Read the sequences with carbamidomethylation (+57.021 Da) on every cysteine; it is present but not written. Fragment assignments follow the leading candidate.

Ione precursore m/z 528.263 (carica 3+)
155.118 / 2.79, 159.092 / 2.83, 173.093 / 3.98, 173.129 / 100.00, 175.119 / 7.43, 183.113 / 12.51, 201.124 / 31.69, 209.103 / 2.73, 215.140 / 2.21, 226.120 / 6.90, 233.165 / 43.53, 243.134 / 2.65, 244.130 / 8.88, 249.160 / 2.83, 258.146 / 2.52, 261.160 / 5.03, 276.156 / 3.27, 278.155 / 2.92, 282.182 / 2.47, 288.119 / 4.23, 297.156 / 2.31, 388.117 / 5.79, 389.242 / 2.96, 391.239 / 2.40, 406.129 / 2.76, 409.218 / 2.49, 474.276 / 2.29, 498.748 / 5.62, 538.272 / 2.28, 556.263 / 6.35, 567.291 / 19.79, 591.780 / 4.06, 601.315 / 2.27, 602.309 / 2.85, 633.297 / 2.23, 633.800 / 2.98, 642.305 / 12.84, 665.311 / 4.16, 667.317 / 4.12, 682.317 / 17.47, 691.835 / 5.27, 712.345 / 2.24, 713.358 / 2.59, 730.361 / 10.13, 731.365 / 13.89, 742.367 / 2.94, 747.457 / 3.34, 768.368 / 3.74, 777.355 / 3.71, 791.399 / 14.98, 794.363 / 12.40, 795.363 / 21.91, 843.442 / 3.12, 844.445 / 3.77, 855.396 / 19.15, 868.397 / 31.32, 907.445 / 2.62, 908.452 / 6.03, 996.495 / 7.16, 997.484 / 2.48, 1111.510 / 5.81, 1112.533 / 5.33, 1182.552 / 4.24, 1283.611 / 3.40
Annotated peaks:
  159.092 imm W
  173.093 int(TA)
  173.129 a2
  175.119 y1
  183.113 b2-H2O
  201.124 b2
  244.130 int(DK)
  282.182 b3-H2O
  288.119 int(TAD)
  409.218 y3
  498.748 y8++
  556.263 y9++
  567.291 y5
  591.780 y10++
  633.297 y11-H2O++
  633.800 y11-NH3++
  642.305 y11++
  682.317 y6
  691.835 y12++
  742.367 y13++
  868.397 y7
  996.495 y8
  1111.510 y9
  1182.552 y10
  1283.611 y11
Peptide call: VTVTADKWDGTAYR 0.90
PTMs: none
Chemical formula: C70H107N19O23
Calculated mass: 1581.7787 Da
Bonds covered: 11 of 13
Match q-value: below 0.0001
Organism: Bombyx mori
Precursor neutral mass: 1581.767 Da
Residues whose order the peaks leave open: G10-T11, A12-Y13

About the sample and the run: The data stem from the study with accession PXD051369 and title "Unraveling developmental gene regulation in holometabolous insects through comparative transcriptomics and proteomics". This one is from Bombyx mori. Sample conditions: material: whole animal; time: pupa, day 3 post-pupation; stage: pupa. Protease: trypsin. Mass spectrometer Orbitrap Exploris 480, fragmentation HCD.